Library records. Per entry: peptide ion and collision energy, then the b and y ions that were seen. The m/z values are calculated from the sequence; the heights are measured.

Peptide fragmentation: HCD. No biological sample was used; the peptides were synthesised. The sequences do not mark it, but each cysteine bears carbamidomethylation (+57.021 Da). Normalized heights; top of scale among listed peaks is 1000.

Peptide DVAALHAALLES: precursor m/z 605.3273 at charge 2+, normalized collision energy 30
862.48 (1000) = b9
749.39 (610) = b8
975.56 (390) = b10
215.10 (260) = b2
678.36 (210) = b7
106.05 (190) = y1
235.09 (180) = y2
607.32 (140) = b6
286.14 (100) = b3
357.18 (70) = b4
995.55 (70) = y10
348.18 (60) = y3
1104.60 (60) = b11
375.20 (50) = b8^2
431.74 (40) = b9^2
470.26 (40) = b5
488.28 (20) = b10^2
740.39 (20) = y7
853.48 (20) = y8
924.51 (20) = y9
461.26 (10) = y4

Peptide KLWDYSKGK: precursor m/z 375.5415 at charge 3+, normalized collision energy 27
697.35 (1000) = y6
419.26 (971) = y4
498.76 (603) = y8^2
543.29 (603) = b4
291.67 (544) = y5^2
147.11 (485) = y1
883.43 (456) = y7
204.13 (441) = y2
582.32 (441) = y5
442.22 (309) = y7^2
332.23 (294) = y3
210.13 (147) = y4^2
489.76 (103) = b8^2
349.18 (73) = y6^2
242.19 (59) = b2
706.36 (59) = b5

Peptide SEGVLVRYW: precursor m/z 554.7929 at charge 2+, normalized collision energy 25
736.41 (1000) = y5
892.50 (780) = y7
217.08 (550) = b2
623.33 (500) = y4
274.10 (450) = b3
524.26 (280) = y3
373.17 (270) = b4
205.10 (150) = y1
486.26 (90) = b5
835.48 (90) = y6
368.16 (80) = y2
741.43 (80) = b7
904.49 (60) = b8
368.71 (50) = y5^2
446.76 (20) = y7^2
585.32 (20) = b6
511.28 (10) = y8^2

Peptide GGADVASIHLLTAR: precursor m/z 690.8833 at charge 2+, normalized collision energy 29
981.58 (1000) = y9
710.43 (990) = y6
301.11 (950) = b4
910.55 (770) = y8
400.18 (410) = b5
573.37 (410) = y5
460.29 (370) = y4
540.83 (360) = y10^2
491.30 (350) = y9^2
347.20 (320) = y3
823.51 (300) = y7
598.34 (220) = y11^2
186.09 (160) = b3
455.78 (160) = y8^2
471.22 (160) = b6
175.12 (140) = y1
1080.65 (130) = y10
246.16 (110) = y2
633.86 (110) = y12^2
808.39 (110) = b9
921.48 (100) = b10
558.25 (90) = b7
1034.56 (60) = b11
1195.68 (50) = y11
412.26 (40) = y7^2
662.37 (40) = y13^2
671.34 (40) = b8
115.05 (30) = b2
1135.61 (20) = b12
1206.65 (10) = b13